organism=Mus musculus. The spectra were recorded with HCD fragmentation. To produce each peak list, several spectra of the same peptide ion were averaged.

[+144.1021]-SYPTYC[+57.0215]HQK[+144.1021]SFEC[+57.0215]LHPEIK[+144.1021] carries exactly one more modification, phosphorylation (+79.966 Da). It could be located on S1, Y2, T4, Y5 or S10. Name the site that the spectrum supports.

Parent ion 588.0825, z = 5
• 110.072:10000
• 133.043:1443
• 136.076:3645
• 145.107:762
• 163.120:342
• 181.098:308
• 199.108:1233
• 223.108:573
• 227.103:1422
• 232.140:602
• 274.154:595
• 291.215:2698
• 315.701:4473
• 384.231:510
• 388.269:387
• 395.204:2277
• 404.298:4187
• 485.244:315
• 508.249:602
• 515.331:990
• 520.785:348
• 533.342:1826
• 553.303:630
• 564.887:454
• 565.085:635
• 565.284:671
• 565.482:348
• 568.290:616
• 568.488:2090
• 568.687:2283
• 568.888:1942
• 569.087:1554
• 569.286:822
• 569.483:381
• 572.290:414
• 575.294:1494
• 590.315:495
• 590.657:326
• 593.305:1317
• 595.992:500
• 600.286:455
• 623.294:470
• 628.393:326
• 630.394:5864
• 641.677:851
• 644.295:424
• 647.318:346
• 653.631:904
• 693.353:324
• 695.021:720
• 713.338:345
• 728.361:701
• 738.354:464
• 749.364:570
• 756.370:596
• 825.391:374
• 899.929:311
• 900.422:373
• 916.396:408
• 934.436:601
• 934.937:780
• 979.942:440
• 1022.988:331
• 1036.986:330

[+144.1021]-SYPTYC[+57.0215]HQK[+144.1021]S[+79.9663]FEC[+57.0215]LHPEIK[+144.1021], modified at S10. The signal assigned to b9+++ at 485.244, b5 at 756.370 and b6 at 916.396 is compatible with S10 and not with Y5. Putting the modification on S10 matches b4 at 593.305, b5 at 756.370 and b6 at 916.396; putting it on T4 does not. The fragment evidence, b2 at 395.204, b4 at 593.305 and b5 at 756.370, agrees with S10 but not with Y2.

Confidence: 99%
Peak labels:
imm. H	110.07
imm. C(cam)	133.04
imm. Y	136.08
whole tag	145.11
internal-PT-H2O	181.10
internal-PT	199.11
internal-PE	227.10
b1	232.14
y1	291.22
y4++	315.70
y5++	384.23
b2	395.20
y2	404.30
b9+++	485.24
y3-H2O	515.33
y7++	520.79
y3	533.34
prec-H3PO4^5	568.49
prec-H3PO4^5 13C	568.69
prec-H3PO4^5 13C2	568.89
prec-H3PO4^5 13C3	569.09
b4-H2O	575.29
b4	593.31
y4	630.39
y10-H3PO4++	693.35
b5-H2O	738.35
b5	756.37
b12-H3PO4++	899.93
b12-H3PO4++ 13C	900.42
b6	916.40
b13-H3PO4++	979.94